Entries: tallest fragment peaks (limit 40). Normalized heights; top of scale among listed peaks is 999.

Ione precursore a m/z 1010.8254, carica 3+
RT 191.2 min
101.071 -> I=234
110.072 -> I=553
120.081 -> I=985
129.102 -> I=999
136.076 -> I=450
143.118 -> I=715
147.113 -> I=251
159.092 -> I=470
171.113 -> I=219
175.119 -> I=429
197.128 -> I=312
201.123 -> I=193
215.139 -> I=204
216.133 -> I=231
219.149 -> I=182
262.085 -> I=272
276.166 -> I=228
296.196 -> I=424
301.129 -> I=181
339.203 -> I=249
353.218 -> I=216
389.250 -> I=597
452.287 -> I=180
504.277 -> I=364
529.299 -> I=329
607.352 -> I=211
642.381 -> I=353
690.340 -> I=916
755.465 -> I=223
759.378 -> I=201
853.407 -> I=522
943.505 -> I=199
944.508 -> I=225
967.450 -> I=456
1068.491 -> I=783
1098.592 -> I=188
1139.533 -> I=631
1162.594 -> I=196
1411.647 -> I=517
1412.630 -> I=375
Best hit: LSKAEILGNWNM(ox)FVGSQATNYGEDLTR (high, 99%)
Mods: oxidation on M12
Formula: C132H204N36O44S
Precursor mass error: -0.3 ppm
Bond coverage: 14 of 26
Protein: Reticulocalbin-3 (RCN3, Q96D15)
Assignments:
101.071 immonium Q
120.081 immonium F
136.076 immonium Y
143.118 internal LG-CO
159.092 immonium W
171.113 internal LG
175.119 y1
197.128 internal LT-H2O
201.123 b2
215.139 internal LT
216.133 internal SK
262.085 internal NM(ox)
276.166 y2
301.129 internal NW
389.250 y3
504.277 y4
529.299 b5
642.381 b6
690.340 y6
755.465 b7
853.407 y7
967.450 y8
1068.491 y9
1139.533 y10
1411.647 y13

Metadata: Sample origin: Homo sapiens. Experimental condition: material: primary fibroblasts; treatment: untreated control; extract: cytoplasmic fraction; method: LC-MS/MS data-dependent, Q Exactive, label-free. Digestion was done with trypsin. Peptides were fragmented with HCD.